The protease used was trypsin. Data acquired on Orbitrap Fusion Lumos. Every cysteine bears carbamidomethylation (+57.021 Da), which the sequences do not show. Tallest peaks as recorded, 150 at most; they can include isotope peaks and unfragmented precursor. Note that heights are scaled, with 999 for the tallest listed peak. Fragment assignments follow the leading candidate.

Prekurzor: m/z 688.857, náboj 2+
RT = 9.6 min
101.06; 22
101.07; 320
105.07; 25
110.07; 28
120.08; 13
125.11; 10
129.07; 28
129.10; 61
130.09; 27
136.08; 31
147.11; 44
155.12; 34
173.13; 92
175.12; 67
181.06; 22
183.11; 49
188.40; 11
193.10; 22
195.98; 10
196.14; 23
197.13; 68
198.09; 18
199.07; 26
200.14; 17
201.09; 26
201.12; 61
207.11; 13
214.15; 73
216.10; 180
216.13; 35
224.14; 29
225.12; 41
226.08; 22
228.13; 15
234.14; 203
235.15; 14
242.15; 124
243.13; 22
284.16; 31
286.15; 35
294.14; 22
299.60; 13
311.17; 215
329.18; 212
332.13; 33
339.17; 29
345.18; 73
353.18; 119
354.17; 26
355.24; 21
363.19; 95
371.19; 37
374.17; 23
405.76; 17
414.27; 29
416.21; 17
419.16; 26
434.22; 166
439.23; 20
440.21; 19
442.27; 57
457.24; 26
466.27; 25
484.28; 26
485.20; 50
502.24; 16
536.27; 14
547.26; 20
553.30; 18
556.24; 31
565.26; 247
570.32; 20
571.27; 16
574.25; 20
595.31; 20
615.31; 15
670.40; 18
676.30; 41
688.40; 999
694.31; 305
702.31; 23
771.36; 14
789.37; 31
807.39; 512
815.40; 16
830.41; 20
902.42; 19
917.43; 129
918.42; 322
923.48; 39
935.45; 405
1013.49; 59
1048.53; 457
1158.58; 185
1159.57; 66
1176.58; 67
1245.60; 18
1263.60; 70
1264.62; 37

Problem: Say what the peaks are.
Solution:
m/z 147.11: y1
m/z 234.14: y2
m/z 363.19: y3
m/z 434.22: y4
m/z 565.26: y5
m/z 694.31: y6
m/z 807.39: y7
m/z 935.45: y8
m/z 1048.53: y9
m/z 201.12: b2
m/z 329.18: b3
m/z 442.27: b4
m/z 570.32: b5
m/z 129.10: y1-H2O
m/z 130.09: y1-NH3
m/z 216.13: y2-H2O
m/z 345.18: y3-H2O
m/z 416.21: y4-H2O
m/z 676.30: y6-H2O
m/z 789.37: y7-H2O
m/z 917.43: y8-H2O
m/z 918.42: y8-NH3
m/z 1158.58: y10-H2O
m/z 1159.57: y10-NH3
m/z 183.11: b2-H2O
m/z 311.17: b3-H2O
m/z 553.30: b5-NH3
m/z 173.13: a2
m/z 414.27: a4
m/z 198.09: internal SQ-H2O
m/z 201.09: internal AE
m/z 214.15: internal QL-CO
m/z 216.10: internal SQ
m/z 225.12: internal LE-H2O
m/z 242.15: internal QL
m/z 243.13: internal LE
m/z 332.13: internal EMA
m/z 353.18: internal QLE-H2O
m/z 371.19: internal QLE
m/z 374.17: internal LEM
m/z 419.16: internal MAES
m/z 457.24: internal SQLQ
m/z 484.28: internal LQLE
m/z 101.07: imm(Q)
m/z 235.15: y2 isotope

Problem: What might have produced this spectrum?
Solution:
* LSQLQLEMAESK (0.99)

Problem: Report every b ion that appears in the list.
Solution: b2, b3, b4 and b5.

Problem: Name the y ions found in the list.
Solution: y1, y2, y3, y4, y5, y6, y7, y8 and y9.